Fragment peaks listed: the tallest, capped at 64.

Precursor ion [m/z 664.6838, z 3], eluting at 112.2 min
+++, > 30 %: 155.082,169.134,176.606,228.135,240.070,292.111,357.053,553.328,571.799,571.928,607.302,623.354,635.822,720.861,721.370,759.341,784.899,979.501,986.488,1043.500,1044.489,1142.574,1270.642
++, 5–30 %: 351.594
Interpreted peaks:
ion	m/z
int GP	155.082
b(3)+	228.135
y(13)++	607.302
b(8)+	623.354
y(14)++	635.822
y(16)++	720.861
y(7)+	759.341
y(18)++	784.899
y(11)-CH4SO+	979.501
y(10)+	986.488
y(11)+	1043.500
y(12)+	1142.574
y(14)+	1270.642
Proposed peptide: VAGPVGAAVGAVGGGIAGHEM[+15.9949]AK (high, 85%)
Calculated mass: 1991.0258 Da | Mass error: +1.9 ppm | Cleavages seen: 10 of 22 | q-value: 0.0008 | Protein: Glycine zipper domain-containing protein (RvY_13337-1, A0A1D1VW31) | Order not fixed by the main ion series: V1-G3, P4-V5, G6-A7, G14-I16, A17-K23

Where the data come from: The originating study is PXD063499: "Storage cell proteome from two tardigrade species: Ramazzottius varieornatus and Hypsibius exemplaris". Organisms in this study: Ramazzottius varieornatus and Hypsibius exemplaris. Two tardigrade species with different desiccation tolerance were compared by proteomics of their isolated storage cells, aiming to identify protein differences that could explain the tolerance disparity. Storage cells were isolated from starved adult animals of each species. Conditions of this sample: material: storage cells; treatment: starved 48 h. enzyme=trypsin. Instrument: Orbitrap Exploris 480 (fragmentation by HCD).